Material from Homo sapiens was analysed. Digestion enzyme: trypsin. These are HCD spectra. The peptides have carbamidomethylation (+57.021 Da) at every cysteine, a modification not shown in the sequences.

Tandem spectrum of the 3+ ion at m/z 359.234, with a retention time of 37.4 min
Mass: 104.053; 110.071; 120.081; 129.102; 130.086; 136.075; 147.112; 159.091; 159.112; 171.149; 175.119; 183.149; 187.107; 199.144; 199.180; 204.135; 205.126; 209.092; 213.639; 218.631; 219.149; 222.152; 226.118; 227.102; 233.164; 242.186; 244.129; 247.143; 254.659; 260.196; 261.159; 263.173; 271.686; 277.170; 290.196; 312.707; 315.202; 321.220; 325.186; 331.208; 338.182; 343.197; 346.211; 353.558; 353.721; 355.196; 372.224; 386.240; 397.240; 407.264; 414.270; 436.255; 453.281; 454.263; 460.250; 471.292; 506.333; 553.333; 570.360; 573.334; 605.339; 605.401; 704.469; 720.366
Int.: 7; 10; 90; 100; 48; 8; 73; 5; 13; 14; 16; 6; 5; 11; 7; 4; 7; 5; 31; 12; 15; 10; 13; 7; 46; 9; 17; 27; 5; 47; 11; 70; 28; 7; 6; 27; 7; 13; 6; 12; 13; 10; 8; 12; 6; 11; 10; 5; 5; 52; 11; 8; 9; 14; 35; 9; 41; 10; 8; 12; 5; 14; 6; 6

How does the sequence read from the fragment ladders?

The precursor appears at m/z 359.234 with charge 3+; its neutral mass is 1074.680 Da.

y series, read from the C-terminus, starting from water plus a proton (19.018):
y1 147.112: +128.094 = K
y2 260.196: +113.084 = L/I
y3 407.264: +147.068 = F
y4 506.333: +99.069 = V
y5 605.401: +99.068 = V
y6 704.469: +99.068 = V
Final y -> MH+: 371.22 = a gap that this step does not resolve

b ladder as read from the N-terminus, with a proton (1.007) as the base:
b2 244.129: +243.122 = a gap, perhaps D + K, or R + S
b3 372.224: +128.095 = K
b4 471.292: +99.068 = V
b5 570.360: +99.068 = V

Partial sequence: [gap 243.122]KVVVFLK. Any L could be I.

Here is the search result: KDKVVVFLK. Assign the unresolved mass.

243.122 = KD (calculated 243.122)
The whole peptide comes to 1074.680 Da, against 1074.680 measured.

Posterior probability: 0.99
Peak assignments:
120.081 → immonium F
129.102 → y1-H2O
130.086 → y1-NH3
147.112 → y1
171.149 → int VV-CO
199.144 → int VV
204.135 → y3^2
219.149 → int VF-CO
226.118 → b2-H2O
227.102 → b2-NH3
233.164 → int FL-CO
242.186 → y2-H2O
244.129 → b2
247.143 → int VF
260.196 → y2
261.159 → int FL
277.170 → b5-NH3^2
343.197 → int DKV
346.211 → int VVF
353.558 → precursor-NH3^3
355.196 → b3-NH3
372.224 → b3
407.264 → y3
453.281 → b4-H2O
454.263 → b4-NH3
471.292 → b4
506.333 → y4
553.333 → b5-NH3
570.360 → b5
605.401 → y5
704.469 → y6